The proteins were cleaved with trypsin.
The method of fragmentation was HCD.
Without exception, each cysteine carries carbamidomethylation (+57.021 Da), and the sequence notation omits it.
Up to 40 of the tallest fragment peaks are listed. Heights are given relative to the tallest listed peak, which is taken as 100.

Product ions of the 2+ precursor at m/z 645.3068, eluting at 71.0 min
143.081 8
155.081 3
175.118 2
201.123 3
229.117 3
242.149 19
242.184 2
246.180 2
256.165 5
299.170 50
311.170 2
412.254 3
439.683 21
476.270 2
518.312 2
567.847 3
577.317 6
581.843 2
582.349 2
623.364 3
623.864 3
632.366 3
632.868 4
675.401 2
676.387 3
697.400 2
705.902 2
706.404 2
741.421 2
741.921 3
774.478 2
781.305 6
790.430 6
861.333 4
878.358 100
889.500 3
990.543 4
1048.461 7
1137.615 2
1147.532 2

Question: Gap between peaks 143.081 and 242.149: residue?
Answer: A gap of 99.068 fits valine (V), residue mass 99.068.

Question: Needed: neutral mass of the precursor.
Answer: A neutral mass of 1288.599 Da follows from (m/z − 1.00728) × 2.

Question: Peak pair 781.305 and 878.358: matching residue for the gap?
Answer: The interval measures 97.053 and matches proline (P), residue mass 97.053.

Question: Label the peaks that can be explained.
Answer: y1 +R at 175.118, y6 at 781.305, y7 +P at 878.358, y7 2+ at 439.683, y9 +GI at 1048.461, y10 +V at 1147.532, b1 +[+43.0058]-V at 143.081, b2 +V at 242.149, b3 +G at 299.170, b4 +I at 412.254, y7-NH3 at 861.333, int. PG at 155.081

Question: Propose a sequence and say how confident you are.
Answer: [+43.0058]-VVGIPGCQTCR
Estimated probability: 99%

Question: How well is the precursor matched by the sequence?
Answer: Expected m/z 645.3081; deviation -2.0 ppm.

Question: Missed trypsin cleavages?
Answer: Count: 0.